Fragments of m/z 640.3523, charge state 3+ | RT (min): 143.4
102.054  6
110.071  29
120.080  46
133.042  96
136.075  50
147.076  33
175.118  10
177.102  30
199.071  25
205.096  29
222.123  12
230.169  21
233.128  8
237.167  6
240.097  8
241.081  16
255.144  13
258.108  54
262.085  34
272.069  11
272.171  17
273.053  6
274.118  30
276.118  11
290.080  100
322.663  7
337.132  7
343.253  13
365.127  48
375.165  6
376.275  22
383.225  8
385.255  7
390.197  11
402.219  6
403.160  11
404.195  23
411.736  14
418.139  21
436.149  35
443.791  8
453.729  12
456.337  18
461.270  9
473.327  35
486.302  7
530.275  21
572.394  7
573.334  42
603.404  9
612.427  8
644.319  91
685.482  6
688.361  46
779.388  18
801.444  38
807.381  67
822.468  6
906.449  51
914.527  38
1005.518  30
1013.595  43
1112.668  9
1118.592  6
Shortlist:
1) [TMT6plex]-DGQNYVVLLDSTLPR 0.99
Mods: a TMT 6/10/11-plex tag on the N-terminus | Matched intensity: 40% | Cleavages seen: 13 of 14 | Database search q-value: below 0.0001 | Measured neutral mass: 1918.035 Da | Order not shown by the fragments: D1-G2
Fragment assignments:
immonium Y: 136.08
y1: 175.12
tag ion: 230.17
y2-NH3: 255.14
y2: 272.17
y3: 385.26
b2: 402.22
y4: 486.30
b3: 530.28
y5: 573.33
b4: 644.32
y6: 688.36
a5: 779.39
y7: 801.44
b5: 807.38
b6: 906.45
y8: 914.53
b7: 1005.52
y9: 1013.60
y10: 1112.67
b8: 1118.59

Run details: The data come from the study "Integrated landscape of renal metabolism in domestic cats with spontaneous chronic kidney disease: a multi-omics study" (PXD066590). Sample organism: Felis catus. Sample details: material: kidney cortex. The proteins were cleaved with trypsin. The data come from Orbitrap Fusion Lumos.